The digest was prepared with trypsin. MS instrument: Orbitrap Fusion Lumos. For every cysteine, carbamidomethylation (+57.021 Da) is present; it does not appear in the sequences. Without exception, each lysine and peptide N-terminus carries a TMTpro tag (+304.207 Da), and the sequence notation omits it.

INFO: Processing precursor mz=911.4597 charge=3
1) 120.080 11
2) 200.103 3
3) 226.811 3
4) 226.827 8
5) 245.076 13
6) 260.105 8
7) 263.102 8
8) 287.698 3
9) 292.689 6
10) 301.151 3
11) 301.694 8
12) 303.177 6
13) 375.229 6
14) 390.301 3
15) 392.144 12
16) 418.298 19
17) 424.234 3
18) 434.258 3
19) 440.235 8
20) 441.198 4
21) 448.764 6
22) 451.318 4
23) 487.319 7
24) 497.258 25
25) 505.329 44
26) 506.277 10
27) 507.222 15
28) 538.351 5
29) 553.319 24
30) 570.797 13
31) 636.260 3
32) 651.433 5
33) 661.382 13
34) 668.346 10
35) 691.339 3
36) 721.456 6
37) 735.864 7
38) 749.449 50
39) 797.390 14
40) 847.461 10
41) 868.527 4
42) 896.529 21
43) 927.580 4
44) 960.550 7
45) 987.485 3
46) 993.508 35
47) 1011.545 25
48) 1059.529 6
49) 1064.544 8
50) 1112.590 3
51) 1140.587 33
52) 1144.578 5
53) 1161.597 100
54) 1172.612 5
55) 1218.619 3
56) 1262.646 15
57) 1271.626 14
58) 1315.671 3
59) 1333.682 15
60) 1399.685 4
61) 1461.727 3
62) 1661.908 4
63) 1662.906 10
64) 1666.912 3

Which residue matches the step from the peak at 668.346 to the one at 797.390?
The spacing comes out at 129.044. That corresponds to glutamate (E), residue mass 129.043.

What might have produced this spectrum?
* LSPFFDEMQATPAPVEDIHGAR (99%)

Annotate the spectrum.
120.080 [imm F], 200.103 [int. QA], 245.076 [int. DE], 260.105 [int. MQ], 263.102 [int. FD], 301.151 [int. QAT], 303.177 [y3], 390.301 [a1], 392.144 [int. FDE], 418.298 [b1], 440.235 [y4], 441.198 [int. PVED], 487.319 [b2-H2O], 497.258 [y9²⁺], 505.329 [b2], 507.222 [int. PFFD], 553.319 [y5], 636.260 [int. PFFDE], 668.346 [y6], 691.339 [int. PVEDIH], 721.456 [a4], 749.449 [b4], 797.390 [y7], 993.508 [y9], 1011.545 [b6], 1064.544 [y10], 1112.590 [a7], 1140.587 [b7], 1144.578 [y11-NH3], 1161.597 [y11], 1262.646 [y12], 1271.626 [b8], 1315.671 [y13-H2O], 1333.682 [y13], 1399.685 [b9]
Probably co-isolated: FESEVYILSK (2+, m/z 912.03): 451.318 [y1], 538.351 [y2], 651.433 [y3], 927.580 [y5], 1059.529 [b6], 1172.612 [b7]